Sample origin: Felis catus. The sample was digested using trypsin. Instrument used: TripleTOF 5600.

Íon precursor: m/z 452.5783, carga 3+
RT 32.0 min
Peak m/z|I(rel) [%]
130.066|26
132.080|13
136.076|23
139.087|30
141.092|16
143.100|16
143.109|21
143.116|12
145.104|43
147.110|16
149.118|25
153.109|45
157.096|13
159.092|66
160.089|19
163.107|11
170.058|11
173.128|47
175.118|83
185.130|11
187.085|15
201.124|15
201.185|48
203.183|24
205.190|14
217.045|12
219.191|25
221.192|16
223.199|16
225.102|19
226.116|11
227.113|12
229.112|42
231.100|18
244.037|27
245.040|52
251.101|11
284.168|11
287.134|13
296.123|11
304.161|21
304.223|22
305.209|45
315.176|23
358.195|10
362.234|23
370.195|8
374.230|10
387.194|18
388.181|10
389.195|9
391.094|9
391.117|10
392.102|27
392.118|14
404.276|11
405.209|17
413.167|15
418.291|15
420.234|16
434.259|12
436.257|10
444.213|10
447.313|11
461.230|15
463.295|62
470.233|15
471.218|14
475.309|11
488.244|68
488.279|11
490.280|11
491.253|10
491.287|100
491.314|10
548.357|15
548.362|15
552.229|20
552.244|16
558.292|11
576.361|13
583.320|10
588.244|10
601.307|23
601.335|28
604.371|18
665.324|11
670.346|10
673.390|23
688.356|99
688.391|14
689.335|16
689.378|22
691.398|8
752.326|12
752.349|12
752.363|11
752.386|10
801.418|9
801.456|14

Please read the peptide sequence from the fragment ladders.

The precursor ion (m/z 452.5783, charge 3+) has a neutral mass of 1354.713 Da.

With water plus a proton (19.018) as the starting point, the y ladder from the C-terminus reads:
y1 175.118: +156.100 = R
y2 304.161: +129.043 = E
y3 405.209: +101.048 = T
y4 552.244: +147.035 = M(+15.99)
y5 665.324: +113.080 = L/I
y6 752.363: +87.039 = S
Last y ion to whole peptide (MH+): 603.36 = maybe L/I + W, after taking off the terminal +304.21; order not shown

Take a proton (1.007) as the start and read the b series from the N-terminus:
b1 491.287: +490.280 = W with the terminal +304.21
b2 604.371: +113.084 = L/I
b3 691.398: +87.027 = S

This spectrum was matched to [iTRAQ8plex]-WISIM[Oxidation]TER, which has a computed mass of 1354.722 Da. Caveat: nothing in these steps tells L from I.

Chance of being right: 99%
Labelled peaks:
W immonium 159.09
y1 175.12
y2-NH3 287.13
y2 304.16
tag ion 305.21
y3-H2O 387.19
y3-NH3 388.18
y3 405.21
a1 463.30
y4-CH4SO 488.24
b1 491.29
y4 552.24
b2 604.37
y5 665.32
b3-H2O 673.39
y6-CH4SO 688.36
b3 691.40
y6 752.36